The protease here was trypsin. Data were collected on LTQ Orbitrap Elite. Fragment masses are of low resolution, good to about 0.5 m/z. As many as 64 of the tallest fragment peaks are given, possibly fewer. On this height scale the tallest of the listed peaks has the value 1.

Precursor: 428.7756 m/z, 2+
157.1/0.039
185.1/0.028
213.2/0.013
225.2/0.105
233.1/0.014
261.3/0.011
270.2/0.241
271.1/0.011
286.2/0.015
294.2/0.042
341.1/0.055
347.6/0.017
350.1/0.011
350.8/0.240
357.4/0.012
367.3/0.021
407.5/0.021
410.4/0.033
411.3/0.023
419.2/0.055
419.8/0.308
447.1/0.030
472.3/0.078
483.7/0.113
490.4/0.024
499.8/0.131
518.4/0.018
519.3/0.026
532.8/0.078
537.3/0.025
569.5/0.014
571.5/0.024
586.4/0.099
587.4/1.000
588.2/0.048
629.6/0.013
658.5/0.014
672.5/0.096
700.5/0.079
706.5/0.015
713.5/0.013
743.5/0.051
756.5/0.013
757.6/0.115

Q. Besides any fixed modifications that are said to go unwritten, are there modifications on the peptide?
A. Yes, list a SILAC label on K8.

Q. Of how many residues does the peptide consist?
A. The peptide is 8 residues long.

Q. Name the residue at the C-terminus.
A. Lysine, K.

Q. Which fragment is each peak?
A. {"157.1": "b2", "270.2": "b3", "294.2": "y5 2+", "350.8": "y6 2+", "367.3": "b4", "419.8": "precursor-H2O 2+", "472.3": "y4-H2O", "490.4": "y4", "587.4": "y5", "588.2": "y5 iso1", "700.5": "y6", "706.5": "b7", "757.6": "y7"}

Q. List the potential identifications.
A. VGLPPLEK(+4) [0.99]